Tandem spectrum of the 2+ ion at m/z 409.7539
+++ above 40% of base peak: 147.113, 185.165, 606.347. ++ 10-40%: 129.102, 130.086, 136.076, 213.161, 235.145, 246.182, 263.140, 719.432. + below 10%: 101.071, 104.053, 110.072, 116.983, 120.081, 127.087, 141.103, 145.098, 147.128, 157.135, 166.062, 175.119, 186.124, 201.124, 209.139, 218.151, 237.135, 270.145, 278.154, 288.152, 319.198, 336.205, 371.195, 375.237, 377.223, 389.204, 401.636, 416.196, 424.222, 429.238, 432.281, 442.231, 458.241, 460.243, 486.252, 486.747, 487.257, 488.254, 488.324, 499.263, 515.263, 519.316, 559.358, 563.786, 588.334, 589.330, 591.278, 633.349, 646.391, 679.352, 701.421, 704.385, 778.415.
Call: VISSLTAK - 0.99
Mods: none; Chemical formula: C36H67N9O12; Theoretical neutral mass: 817.4909 Da; Precursor error: +2.8 ppm; Explained intensity: 57%; Bonds covered: 7 of 7; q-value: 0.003; Protein match: Large ribosomal subunit protein uL4 (rpl4, P60846); Residues: 35-42; Taxon: Methanococcus maripaludis; Measured neutral mass: 817.493 Da; Termini: one end was not made by the enzyme; Order taken from the database: none
Fragment ions: {"129.102": "y1-H2O", "130.086": "y1-NH3", "147.113": "y1", "185.165": "a2", "201.124": "y2-NH3", "213.161": "b2", "218.151": "y2", "319.198": "y3", "389.204": "internal SSLT", "432.281": "y4", "519.316": "y5", "588.334": "y6-H2O", "606.347": "y6", "701.421": "y7-H2O", "719.432": "y7"}

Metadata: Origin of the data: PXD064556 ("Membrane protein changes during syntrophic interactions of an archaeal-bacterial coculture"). Species listed for the study: Nitratidesulfovibrio vulgaris str. Hildenborough and Methanococcus maripaludis S2. Sample details: treatment: monoculture; material: whole cells; medium: CCMA medium, anaerobic, 37 °C; time: stationary phase. Protease for the digest: trypsin. The mass spectrometer used was Orbitrap Exploris 480, with HCD as the fragmentation method.